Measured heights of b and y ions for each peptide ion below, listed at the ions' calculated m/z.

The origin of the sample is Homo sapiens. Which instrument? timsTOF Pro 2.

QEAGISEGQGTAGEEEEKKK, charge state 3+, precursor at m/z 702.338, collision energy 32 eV
603.304 93 y11^2
667.333 72 y12^2
695.844 84 y13^2
760.365 47 y14^2
803.881 65 y15^2
860.423 83 y16^2
888.934 100 y17^2
924.453 51 y18^2

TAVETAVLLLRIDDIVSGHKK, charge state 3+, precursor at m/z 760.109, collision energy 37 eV
401.203 65 b4
469.288 42 y4
502.251 55 b5
556.320 38 y5
634.359 100 y11^2
655.389 16 y6
672.356 43 b7
690.902 60 y12^2
747.444 61 y13^2
768.473 63 y7
803.986 56 y14^2
853.520 64 y15^2
889.038 75 y16^2
939.562 75 y17^2
998.527 30 y9
1004.083 94 y18^2
1011.608 48 b10
1053.618 52 y19^2
1111.611 8 y10
1606.964 8 y14

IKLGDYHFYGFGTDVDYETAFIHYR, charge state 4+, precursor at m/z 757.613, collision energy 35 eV
338.182 64 y2
355.270 62 b3
403.719 55 y6^2
412.292 44 b4
414.224 71 b7^2
475.241 74 y3
487.758 100 b8^2
518.764 76 y8^2
569.290 58 b9^2
588.325 40 y4
597.801 53 b10^2
600.296 21 y9^2
657.809 78 y10^2
671.335 89 b11^2
699.846 29 b12^2
707.344 97 y11^2
735.394 70 y5
750.370 56 b13^2
764.857 68 y12^2
806.431 66 y6
807.883 84 b14^2
827.441 76 b7
843.892 71 y14^2
857.417 57 b15^2
907.478 16 y7
914.931 76 b16^2
945.936 31 y16^2
974.509 60 b8
996.462 56 b17^2
1027.468 65 y17^2
1036.521 15 y8
1060.984 69 b18^2
1101.002 64 y18^2
1111.507 49 b19^2
1147.026 67 b20^2
1169.532 69 y19^2
1199.584 44 y9
1220.560 55 b21^2
1314.611 45 y10

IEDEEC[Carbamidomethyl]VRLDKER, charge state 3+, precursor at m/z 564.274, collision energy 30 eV
243.134 23 b2
358.161 13 b3
432.257 27 y3
538.287 29 y8^2
547.283 19 y4
602.809 17 y9^2
616.246 16 b5
667.330 38 y10^2
724.844 82 y11^2
776.277 21 b6
789.365 100 y12^2

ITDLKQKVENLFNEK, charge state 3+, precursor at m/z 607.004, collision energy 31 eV
390.198 16 y3
414.253 30 b7^2
537.267 7 y4
571.345 37 b5
650.351 26 y5
688.880 8 y11^2
715.406 13 b12^2
745.422 29 y12^2
764.394 21 y6
772.428 34 b13^2
802.936 100 y13^2
853.460 23 y14^2
893.436 14 y7
926.567 8 b8
992.505 15 y8
1120.600 17 y9
1169.652 22 b10
1248.658 3 y10

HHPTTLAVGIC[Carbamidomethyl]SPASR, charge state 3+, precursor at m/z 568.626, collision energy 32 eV
275.125 26 b2
333.188 47 y3
379.701 30 b7^2
429.235 54 b8^2
430.241 6 y4
517.273 46 y5
574.273 27 b5
677.304 100 y6
687.357 28 b6
758.394 49 b7
790.388 59 y7
847.409 6 y8
857.463 20 b8
914.484 11 b9
946.477 25 y9
1017.515 31 y10
1027.568 35 b10

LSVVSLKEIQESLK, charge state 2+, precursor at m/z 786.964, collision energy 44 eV
300.192 62 b3
347.229 62 y3
399.260 67 b4
476.271 34 y4
486.292 88 b5
604.330 74 y5
717.414 52 y6
727.471 44 b7
846.457 98 y7
856.514 53 b8
969.598 82 b9
974.552 61 y8
1087.636 32 y9
1097.656 52 b10
1174.668 58 y10
1226.699 100 b11
1273.736 37 y11
1313.731 64 b12
1372.805 51 y12
1426.815 65 b13

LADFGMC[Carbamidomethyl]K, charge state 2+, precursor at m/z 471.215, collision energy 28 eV
300.155 95 b3
307.143 100 y2
438.184 32 y3
495.205 40 y4
504.245 33 b5
642.274 49 y5
757.301 51 y6
828.338 93 y7

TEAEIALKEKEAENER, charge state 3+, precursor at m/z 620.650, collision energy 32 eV
274.127 38 y4^2
302.135 36 b3
418.204 6 y3
431.177 41 b4
547.247 61 y4
618.284 72 y5
623.325 40 y10^2
658.844 44 y11^2
715.386 56 y12^2
747.327 43 y6
779.907 32 y13^2
815.426 100 y14^2
875.422 21 y7
879.947 88 y15^2
1004.464 30 y8
1132.559 35 y9
1245.643 35 y10